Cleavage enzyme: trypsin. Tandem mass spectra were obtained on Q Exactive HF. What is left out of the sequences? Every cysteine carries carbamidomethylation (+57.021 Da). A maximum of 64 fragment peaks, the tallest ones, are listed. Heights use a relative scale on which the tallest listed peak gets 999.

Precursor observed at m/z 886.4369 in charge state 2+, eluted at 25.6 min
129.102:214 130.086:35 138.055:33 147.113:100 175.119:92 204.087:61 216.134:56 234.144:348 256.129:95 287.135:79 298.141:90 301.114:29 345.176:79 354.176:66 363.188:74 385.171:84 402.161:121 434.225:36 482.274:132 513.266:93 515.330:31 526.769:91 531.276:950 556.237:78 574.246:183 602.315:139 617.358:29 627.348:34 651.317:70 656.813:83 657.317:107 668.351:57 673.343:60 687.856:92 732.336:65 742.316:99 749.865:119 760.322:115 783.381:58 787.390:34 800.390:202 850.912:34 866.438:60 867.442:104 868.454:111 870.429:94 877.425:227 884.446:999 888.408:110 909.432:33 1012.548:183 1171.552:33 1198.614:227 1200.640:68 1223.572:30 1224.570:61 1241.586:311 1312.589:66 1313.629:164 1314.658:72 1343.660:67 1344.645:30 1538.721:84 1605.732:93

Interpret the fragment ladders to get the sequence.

In neutral form, the 2+ precursor at m/z 886.4369 has a mass of 1770.859 Da.

y-ion series, C-terminus onward, starting at 19.018 (water plus a proton):
y1 147.113: +128.095 = K
y2 234.144: +87.031 = S
y3 363.188: +129.044 = E
y4 434.225: +71.037 = A
y5 531.276: +97.051 = P
y6 602.315: +71.039 = A
y7 673.343: +71.028 = A
y8 787.390: +114.047 = N
y9 884.446: +97.056 = P
y10 1012.548: +128.102 = K
y11 1198.614: +186.066 = W
y12 1313.629: +115.015 = D
Subtracting the last y ion from MH+: 458.24 = a gap of unknown composition

b series, read from the N-terminus, starting from a proton (1.007):
b 574.246: +573.239 = a gap of unknown composition
b 760.322: +186.076 = W
b 888.408: +128.086 = K
b 1241.586: +353.178 = a gap of unknown composition
b 1538.721: +297.135 = a gap of unknown composition
Remainder from the last b ion to MH+ minus water: 215.13 = possibly K + S

That gives (458.24 Da)DWKPNAAPAESK; these steps do not settle the rest.

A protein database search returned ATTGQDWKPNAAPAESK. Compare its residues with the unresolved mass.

ATTGQ weighs 458.213, for the gap of 458.24.
The peptide's calculated mass is 1770.854 Da.

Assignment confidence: very strong
Explained peaks:
y1-H2O: 129.102
y1-NH3: 130.086
y1: 147.113
y2-H2O: 216.134
y2: 234.144
b3-H2O: 256.129
internal TGQ: 287.135
internal PAE: 298.141
internal GQD: 301.114
y3-H2O: 345.176
internal PNAA: 354.176
y3: 363.188
internal PAES: 385.171
internal TGQD: 402.161
y4: 434.225
y5-H2O: 513.266
y5: 531.276
b6-H2O: 556.237
b6: 574.246
y6: 602.315
y12++: 657.317
y7: 673.343
b7-H2O: 742.316
y14++: 749.865
b7: 760.322
y8: 787.390
y15++: 800.390
y16++: 850.912
y9-H2O: 866.438
parent-H2O++: 877.425
y9: 884.446
b8: 888.408
y10: 1012.548
y11: 1198.614
b12-H2O: 1223.572
b12-NH3: 1224.570
b12: 1241.586
y12: 1313.629
b15: 1538.721